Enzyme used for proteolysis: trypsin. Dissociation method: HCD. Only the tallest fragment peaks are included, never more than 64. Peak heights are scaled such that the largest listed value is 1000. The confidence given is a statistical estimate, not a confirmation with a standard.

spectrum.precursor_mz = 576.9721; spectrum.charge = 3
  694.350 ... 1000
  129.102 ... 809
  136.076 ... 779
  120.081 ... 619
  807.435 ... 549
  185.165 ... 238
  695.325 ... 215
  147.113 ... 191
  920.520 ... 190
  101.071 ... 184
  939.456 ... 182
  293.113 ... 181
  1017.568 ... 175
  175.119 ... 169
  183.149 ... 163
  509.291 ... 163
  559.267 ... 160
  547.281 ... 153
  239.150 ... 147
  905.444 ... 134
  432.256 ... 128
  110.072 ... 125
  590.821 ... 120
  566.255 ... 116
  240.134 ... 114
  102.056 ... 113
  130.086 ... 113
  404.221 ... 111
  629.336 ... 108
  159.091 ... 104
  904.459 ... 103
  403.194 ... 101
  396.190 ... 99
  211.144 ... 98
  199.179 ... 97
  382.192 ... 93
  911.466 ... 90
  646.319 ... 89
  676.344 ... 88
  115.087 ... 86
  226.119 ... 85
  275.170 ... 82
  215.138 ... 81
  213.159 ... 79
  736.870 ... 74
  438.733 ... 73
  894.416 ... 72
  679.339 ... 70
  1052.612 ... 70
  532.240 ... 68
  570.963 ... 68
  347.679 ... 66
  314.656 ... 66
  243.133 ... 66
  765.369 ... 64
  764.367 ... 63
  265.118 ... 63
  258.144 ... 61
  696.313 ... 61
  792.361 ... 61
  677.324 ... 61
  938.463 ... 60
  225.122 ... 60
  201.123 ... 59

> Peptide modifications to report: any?
No, none.

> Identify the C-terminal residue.
K = lysine.

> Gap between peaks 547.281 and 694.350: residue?
The gap comes to 147.069. The residue that fits is phenylalanine (F), residue mass 147.068.

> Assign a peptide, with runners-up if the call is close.
QKYEYPLIFDREK (very high, 99%)

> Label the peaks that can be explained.
101.071 is a1, 102.056 is immonium E, 120.081 is b2-H2O++, 129.102 is y1-H2O, 130.086 is y1-NH3, 136.076 is immonium Y, 147.113 is y1, 183.149 is internal PL-CO, 211.144 is internal PL, 239.150 is b2-H2O, 240.134 is b2-NH3, 258.144 is y2-H2O, 265.118 is internal YE-CO, 293.113 is internal YE, 347.679 is y5++, 396.190 is b6-H2O++, 403.194 is b3-NH3, 404.221 is y6++, 432.256 is y3, 509.291 is y8++, 532.240 is b4-NH3, 547.281 is y4, 570.963 is p-H2O+++, 590.821 is y9++, 676.344 is y5-H2O, 677.324 is y5-NH3, 694.350 is y5, 736.870 is y11++, 792.361 is b6-NH3, 807.435 is y6, 904.459 is b7-H2O, 905.444 is b7-NH3, 920.520 is y7, 1017.568 is y8

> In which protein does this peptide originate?
WD repeat-containing protein 64 (WDR64, B1ANS9), residues 942 to 954.

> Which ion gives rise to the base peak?
The ion at m/z 694.350 is y5, corresponding to the last 5 residues (FDREK), charge 1+.

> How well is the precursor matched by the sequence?
Calc. m/z 576.9700, error +3.6 ppm.